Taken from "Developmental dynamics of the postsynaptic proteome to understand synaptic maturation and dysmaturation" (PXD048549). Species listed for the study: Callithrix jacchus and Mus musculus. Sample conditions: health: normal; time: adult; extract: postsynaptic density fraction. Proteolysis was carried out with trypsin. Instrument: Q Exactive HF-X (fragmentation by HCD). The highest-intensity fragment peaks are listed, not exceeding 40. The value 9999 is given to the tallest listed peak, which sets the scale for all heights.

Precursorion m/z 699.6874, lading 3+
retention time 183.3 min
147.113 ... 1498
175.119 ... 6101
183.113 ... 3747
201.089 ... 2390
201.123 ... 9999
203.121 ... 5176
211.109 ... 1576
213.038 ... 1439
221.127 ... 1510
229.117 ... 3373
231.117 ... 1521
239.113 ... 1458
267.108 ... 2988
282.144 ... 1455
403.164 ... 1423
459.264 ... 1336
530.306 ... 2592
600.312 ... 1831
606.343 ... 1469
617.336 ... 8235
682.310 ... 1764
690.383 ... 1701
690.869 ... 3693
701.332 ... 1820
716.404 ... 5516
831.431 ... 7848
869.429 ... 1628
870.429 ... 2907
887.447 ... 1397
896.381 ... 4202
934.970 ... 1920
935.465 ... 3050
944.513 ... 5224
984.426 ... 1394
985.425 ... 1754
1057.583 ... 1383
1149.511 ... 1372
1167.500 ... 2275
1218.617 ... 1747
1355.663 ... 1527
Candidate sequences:
- EVAEQGKHC[+58.0055]ILDVSANAVR (very strong)
Formula: C87H145N27O31S
Monoisotopic mass: 2096.0321 Da
Precursor error: +4.0 ppm
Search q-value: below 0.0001
Precursor neutral mass: 2096.040 Da
Fragment annotation:
147.113 ... 1498 [?]
175.119 ... 6101 [y1]
183.113 ... 3747 [?]
201.089 ... 2390 [?]
201.123 ... 9999 [a2]
203.121 ... 5176 [?]
211.109 ... 1576 [b2-H2O]
213.038 ... 1439 [?]
221.127 ... 1510 [?]
229.117 ... 3373 [b2]
231.117 ... 1521 [?]
239.113 ... 1458 [?]
267.108 ... 2988 [?]
282.144 ... 1455 [b3-H2O]
403.164 ... 1423 [?]
459.264 ... 1336 [y4]
530.306 ... 2592 [y5]
600.312 ... 1831 [y6-NH3]
606.343 ... 1469 [?]
617.336 ... 8235 [y6]
682.310 ... 1764 [b12-H2O++]
690.383 ... 1701 [?]
690.869 ... 3693 [?]
701.332 ... 1820 [?]
716.404 ... 5516 [y7]
831.431 ... 7848 [y8]
869.429 ... 1628 [?]
870.429 ... 2907 [?]
887.447 ... 1397 [?]
896.381 ... 4202 [?]
934.970 ... 1920 [y17++]
935.465 ... 3050 [y17++ isotope]
944.513 ... 5224 [y9]
984.426 ... 1394 [?]
985.425 ... 1754 [?]
1057.583 ... 1383 [y10]
1149.511 ... 1372 [?]
1167.500 ... 2275 [?]
1218.617 ... 1747 [y11]
1355.663 ... 1527 [y12]